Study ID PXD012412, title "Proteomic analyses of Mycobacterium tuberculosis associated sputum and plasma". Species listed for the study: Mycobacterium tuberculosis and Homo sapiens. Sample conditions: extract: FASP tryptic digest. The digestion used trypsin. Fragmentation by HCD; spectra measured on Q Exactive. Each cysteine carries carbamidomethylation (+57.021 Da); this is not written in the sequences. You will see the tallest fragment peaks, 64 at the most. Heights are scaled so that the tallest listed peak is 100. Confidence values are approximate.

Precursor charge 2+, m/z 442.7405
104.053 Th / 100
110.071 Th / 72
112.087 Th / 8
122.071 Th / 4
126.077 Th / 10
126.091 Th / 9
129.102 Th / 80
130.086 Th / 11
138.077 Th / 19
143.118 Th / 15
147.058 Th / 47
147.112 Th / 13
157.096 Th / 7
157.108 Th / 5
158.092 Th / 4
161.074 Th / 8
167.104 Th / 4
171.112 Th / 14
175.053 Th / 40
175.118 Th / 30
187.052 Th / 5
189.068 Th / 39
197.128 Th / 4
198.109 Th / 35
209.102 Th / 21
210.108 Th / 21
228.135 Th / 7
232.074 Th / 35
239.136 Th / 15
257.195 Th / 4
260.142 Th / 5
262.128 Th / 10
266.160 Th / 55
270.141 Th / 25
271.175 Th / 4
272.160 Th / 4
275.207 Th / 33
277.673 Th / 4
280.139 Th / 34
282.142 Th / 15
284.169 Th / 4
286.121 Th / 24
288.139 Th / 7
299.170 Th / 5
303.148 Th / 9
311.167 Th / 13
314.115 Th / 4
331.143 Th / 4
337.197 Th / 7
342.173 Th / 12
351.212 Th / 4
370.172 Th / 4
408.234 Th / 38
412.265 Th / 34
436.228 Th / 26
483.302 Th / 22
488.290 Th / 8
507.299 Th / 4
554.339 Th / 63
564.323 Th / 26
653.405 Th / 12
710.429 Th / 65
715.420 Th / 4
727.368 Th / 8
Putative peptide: [+43.0058]-MGVAAHKK [0.90]
Molecular formula: C37H65N13O10S
Theoretical neutral mass: 883.4698 Da
Mass error: -3.8 ppm
Intensity explained: 67%
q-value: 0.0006
Protein's organism: Homo sapiens
Peak identities: {"104.053": "immonium M", "129.102": "y1-H2O", "110.071": "immonium H", "710.429": "y7", "554.339": "y5", "266.160": "internal-HK", "147.058": "a1", "175.053": "b1", "408.234": "internal-AAHK", "232.074": "b2", "280.139": "internal-AAH", "412.265": "y3", "275.207": "y2", "483.302": "y4", "209.102": "internal-AH", "143.118": "internal-VA-CO", "171.112": "internal-VA", "147.112": "y1", "653.405": "y6", "130.086": "y1-NH3", "303.148": "a3", "337.197": "internal-AHK", "228.135": "internal-GVA", "157.096": "internal-GV", "299.170": "internal-GVAA", "277.673": "y5^2", "257.195": "y2-H2O", "331.143": "b3"}